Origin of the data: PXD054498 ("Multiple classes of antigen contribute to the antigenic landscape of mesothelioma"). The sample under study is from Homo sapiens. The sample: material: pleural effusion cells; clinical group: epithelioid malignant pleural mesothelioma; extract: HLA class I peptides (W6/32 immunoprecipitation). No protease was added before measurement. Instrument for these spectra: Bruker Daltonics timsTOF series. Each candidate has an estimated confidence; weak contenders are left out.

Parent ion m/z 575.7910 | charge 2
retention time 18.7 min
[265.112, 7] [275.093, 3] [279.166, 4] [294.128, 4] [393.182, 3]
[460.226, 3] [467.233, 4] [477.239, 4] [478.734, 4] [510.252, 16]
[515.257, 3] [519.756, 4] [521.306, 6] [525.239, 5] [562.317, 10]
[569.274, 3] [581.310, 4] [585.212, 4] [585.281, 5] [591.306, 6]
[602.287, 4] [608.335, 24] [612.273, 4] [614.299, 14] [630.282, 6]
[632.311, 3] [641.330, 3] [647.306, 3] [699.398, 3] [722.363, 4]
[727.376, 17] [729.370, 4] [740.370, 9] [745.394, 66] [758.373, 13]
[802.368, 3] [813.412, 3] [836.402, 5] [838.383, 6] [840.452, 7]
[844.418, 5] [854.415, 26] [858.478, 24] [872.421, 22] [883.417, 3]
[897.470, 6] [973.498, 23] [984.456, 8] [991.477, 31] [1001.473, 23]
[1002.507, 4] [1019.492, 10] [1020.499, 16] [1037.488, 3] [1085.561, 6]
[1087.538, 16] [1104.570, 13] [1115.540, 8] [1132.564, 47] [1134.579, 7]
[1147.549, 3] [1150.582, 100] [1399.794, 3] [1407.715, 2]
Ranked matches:
1. EYIHSKNFI [very high]
Mods: none | Calculated mass: 1149.5819 Da | Error: -12.5 ppm | Matched intensity: 58% | Backbone bonds with an ion: 7 of 8 | Precursor neutral mass: 1149.567 Da | Order not fixed by the main ion series: E1-Y2
Ion assignments: 265.112 is a2; 279.166 is y2; 467.233 is internal-HSKN; 477.239 is internal-SKNF; 510.252 is b8 2+; 521.306 is y4; 525.239 is b4-H2O; 591.306 is y5-NH3; 602.287 is a5; 608.335 is y5; 612.273 is b5-H2O; 630.282 is b5; 727.376 is y6-H2O; 740.370 is b6-H2O; 745.394 is y6; 758.373 is b6; 840.452 is y7-H2O; 844.418 is a7; 854.415 is b7-H2O; 858.478 is y7; 872.421 is b7; 1001.473 is b8-H2O; 1019.492 is b8; 1150.582 is precursor